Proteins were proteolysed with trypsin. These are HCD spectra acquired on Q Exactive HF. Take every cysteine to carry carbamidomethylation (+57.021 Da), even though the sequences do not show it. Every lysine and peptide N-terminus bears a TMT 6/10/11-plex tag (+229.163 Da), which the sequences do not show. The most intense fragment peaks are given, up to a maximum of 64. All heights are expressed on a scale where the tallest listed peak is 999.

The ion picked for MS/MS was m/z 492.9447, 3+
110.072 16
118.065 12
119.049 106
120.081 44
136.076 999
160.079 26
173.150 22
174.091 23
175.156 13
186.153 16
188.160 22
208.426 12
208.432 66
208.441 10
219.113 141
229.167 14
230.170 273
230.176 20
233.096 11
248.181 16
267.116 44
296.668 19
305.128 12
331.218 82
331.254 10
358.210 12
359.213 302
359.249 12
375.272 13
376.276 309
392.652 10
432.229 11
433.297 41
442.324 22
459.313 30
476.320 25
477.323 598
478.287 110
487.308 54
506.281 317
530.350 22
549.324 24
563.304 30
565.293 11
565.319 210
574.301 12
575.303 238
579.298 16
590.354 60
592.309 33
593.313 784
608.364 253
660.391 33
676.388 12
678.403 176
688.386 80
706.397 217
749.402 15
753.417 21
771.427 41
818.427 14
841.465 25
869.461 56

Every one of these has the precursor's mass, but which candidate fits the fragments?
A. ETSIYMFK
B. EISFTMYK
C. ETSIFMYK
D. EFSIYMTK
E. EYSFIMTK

Select D (EFSIYMTK). The b and y ions that match come to 2 for A, 4 for B, 2 for C, 9 for D and 6 for E.

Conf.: very strong, 99%
Peak labels: y1 376.276, y2 477.323, y3 608.364, y4 771.427, b1 359.213, b2 506.281, b3 593.313, b4 706.397, b5 869.461, y1-17 359.249, y2-18 459.313, y3-18 590.354, y4-18 753.417, b3-18 575.303, b4-18 688.386, a1 331.218, a2 478.287, a3 565.319, a4 678.403, a5 841.465, int(MT) 233.096, immonium F 120.081, immonium Y 136.076, tag ion 230.170